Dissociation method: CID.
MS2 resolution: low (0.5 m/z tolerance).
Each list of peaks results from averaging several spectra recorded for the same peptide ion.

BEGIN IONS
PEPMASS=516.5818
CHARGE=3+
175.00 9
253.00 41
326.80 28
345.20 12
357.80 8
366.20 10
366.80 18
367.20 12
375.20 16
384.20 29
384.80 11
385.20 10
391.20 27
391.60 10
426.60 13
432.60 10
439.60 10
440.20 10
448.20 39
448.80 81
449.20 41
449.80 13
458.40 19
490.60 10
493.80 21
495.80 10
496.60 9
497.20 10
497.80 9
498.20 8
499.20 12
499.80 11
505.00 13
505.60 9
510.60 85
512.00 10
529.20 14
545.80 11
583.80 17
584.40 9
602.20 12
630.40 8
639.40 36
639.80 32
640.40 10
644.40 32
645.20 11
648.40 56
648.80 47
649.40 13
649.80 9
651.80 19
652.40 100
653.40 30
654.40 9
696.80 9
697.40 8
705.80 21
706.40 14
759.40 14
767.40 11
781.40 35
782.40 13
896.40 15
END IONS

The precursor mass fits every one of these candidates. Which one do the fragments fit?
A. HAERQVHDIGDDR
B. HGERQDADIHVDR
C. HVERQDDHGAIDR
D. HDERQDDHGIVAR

D, HDERQDDHGIVAR.

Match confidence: 0.99
Fragment annotation:
y3	345.20
y4	458.40
y6	652.40
y6++	326.80
y7	767.40
y10++	583.80
y11++	648.40
y12++	705.80
b2	253.00
b6	781.40
b6++	391.20
b7	896.40
b7++	448.80
b9++	545.80
b11++	651.80
parent-H2O+++	510.60
y6 13C	653.40
b6 13C	782.40